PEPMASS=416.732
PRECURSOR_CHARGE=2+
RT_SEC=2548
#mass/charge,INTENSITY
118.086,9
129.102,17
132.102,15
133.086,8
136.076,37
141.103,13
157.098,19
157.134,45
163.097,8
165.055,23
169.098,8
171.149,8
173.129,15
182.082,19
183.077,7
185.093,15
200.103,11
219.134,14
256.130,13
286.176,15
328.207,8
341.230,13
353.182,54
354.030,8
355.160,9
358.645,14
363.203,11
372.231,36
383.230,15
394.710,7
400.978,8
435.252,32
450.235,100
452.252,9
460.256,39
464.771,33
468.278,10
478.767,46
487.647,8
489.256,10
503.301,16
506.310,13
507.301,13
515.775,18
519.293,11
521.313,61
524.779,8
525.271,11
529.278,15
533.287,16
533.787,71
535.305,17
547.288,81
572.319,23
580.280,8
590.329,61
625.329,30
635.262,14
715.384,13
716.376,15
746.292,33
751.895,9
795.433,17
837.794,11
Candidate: PSPAPPPGL, 40%; else SPAPPPPAV, 35%
Another sequence also explains some of the peaks.
Measured neutral mass: 831.449 Da
Assigned peaks, assuming the first:
ion	m/z
y1	132.10
a2	157.10
b2	185.09
int SPA	256.13
y3	286.18
b4	353.18
int PAPP	363.20
y4	383.23
b5	450.24
int PAPPP	460.26
a6	519.29
b6-H2O	529.28
b6	547.29

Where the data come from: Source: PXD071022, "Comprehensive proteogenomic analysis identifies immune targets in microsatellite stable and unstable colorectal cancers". The sample under study is from Homo sapiens. No digest: the peptides were measured without adding a protease. Acquisition instrument: Orbitrap Ascend.